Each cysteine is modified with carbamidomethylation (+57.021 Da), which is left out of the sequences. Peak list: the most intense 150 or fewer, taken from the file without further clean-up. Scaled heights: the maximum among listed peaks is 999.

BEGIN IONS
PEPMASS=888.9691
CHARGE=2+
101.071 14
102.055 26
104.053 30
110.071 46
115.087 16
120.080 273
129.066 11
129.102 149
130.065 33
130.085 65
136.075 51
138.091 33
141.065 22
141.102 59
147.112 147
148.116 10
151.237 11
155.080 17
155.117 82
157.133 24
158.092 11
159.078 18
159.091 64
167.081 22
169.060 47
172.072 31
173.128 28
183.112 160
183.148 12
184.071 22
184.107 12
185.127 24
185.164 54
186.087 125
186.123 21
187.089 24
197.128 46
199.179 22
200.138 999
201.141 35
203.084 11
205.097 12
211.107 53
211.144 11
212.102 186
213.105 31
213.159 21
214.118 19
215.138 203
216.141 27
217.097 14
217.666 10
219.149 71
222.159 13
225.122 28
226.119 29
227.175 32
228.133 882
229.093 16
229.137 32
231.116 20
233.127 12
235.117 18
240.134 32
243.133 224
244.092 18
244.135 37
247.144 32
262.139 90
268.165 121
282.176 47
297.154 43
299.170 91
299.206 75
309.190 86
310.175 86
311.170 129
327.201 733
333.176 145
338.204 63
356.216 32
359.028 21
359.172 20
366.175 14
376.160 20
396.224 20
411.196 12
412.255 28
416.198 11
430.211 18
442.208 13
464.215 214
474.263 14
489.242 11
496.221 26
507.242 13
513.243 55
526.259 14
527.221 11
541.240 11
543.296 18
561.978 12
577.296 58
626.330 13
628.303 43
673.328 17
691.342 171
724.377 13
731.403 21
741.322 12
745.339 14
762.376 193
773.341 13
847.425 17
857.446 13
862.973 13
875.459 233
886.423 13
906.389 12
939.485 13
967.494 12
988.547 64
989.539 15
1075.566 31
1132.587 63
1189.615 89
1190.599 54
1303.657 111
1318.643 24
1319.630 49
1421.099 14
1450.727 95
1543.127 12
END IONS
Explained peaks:
y1	147.112
y2	262.139
y3	333.176
y4	464.215
y5	577.296
y6	691.342
y7	762.376
y8	875.459
y9	988.547
y10	1075.566
y11	1132.587
y12	1189.615
y13	1303.657
y14	1450.727
b2	228.133
b3	327.201
b4	474.263
y1-H2O	129.102
y1-NH3	130.085
y6-H2O	673.328
y8-H2O	857.446
b2-NH3	211.107
b3-H2O	309.190
b3-NH3	310.175
b6-NH3	628.303
a2	200.138
a3	299.206
int(LA-CO)	157.133
int(AN-CO)	158.092
int(NG)	172.072
int(LA)	185.127
int(LV-CO)	185.164
int(AN)	186.087
int(IL-CO)	199.179
int(MA)	203.084
int(LV)	213.159
int(VF-CO)	219.149
int(IL)	227.175
int(NGG)	229.093
int(VF)	247.144
int(LAN)	299.170
int(NIM)	359.172
int(FNGG)	376.160
int(ILAN)	412.255
int(ANIM)	430.211
M immonium	104.053
F immonium	120.080
y1 13C	148.116
int(AN) 13C	187.089
a2 13C	201.141
b2 13C	229.137
Candidate: NLVFNGGSILANIMADK
How sure: almost certain
Mods: none
Chemical formula: C78H129N21O24S
Monoisotopic mass: 1775.9240 Da
From protein: Actin-related protein 2 (DASC09_033370, A0AAV5QMI6)
Residues: 350-366

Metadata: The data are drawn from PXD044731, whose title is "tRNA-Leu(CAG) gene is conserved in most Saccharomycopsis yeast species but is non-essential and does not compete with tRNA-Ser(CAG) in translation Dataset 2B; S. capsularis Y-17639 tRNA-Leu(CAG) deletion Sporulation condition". Source organism: Saccharomycopsis capsularis. The sample: strain: NRRL Y-17639; genotype: tRNA-Leu(CAG) deletion; material: cells; treatment: sporulation condition; medium: YM agar; time: 24 days at 25 °C. The peptides come from proteins digested with trypsin. Measured on Q Exactive. Fragments with a clear isotope pattern were recalculated as singly charged ions.